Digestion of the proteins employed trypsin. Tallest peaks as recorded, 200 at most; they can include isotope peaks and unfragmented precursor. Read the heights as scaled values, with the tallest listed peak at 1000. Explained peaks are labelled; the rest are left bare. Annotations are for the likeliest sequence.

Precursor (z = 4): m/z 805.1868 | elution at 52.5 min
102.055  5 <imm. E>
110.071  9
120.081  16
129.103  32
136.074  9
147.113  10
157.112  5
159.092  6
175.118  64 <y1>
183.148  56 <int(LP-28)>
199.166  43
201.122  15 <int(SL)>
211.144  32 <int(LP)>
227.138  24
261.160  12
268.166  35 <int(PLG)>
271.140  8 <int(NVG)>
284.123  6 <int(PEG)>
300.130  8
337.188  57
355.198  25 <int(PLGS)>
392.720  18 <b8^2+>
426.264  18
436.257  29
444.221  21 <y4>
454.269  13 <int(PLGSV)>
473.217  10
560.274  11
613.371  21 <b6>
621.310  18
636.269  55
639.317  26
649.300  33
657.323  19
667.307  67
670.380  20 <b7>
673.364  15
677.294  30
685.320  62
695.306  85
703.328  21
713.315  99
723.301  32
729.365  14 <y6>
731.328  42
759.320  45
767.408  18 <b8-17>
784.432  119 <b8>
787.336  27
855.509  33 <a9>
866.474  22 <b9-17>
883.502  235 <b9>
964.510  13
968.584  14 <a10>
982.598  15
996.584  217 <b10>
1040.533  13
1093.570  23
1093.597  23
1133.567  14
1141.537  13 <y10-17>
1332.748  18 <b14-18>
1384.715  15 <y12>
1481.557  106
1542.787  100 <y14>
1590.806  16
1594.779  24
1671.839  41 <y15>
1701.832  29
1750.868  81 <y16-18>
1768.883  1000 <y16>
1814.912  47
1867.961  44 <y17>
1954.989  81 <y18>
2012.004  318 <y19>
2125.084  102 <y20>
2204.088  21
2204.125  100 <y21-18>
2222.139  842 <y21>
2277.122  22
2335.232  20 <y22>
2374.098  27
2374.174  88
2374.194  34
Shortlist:
1. KASLNVGNVLPLGSVPEGTIISNVEERPGDR (high)
Chemical formula: C138H233N41O47
Precursor error: +2.4 ppm
Backbone bonds with an ion: 16 of 30
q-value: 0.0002
Order taken from the database: K1-V6, G18-T19, I20-E25, E26-R27, P28-D30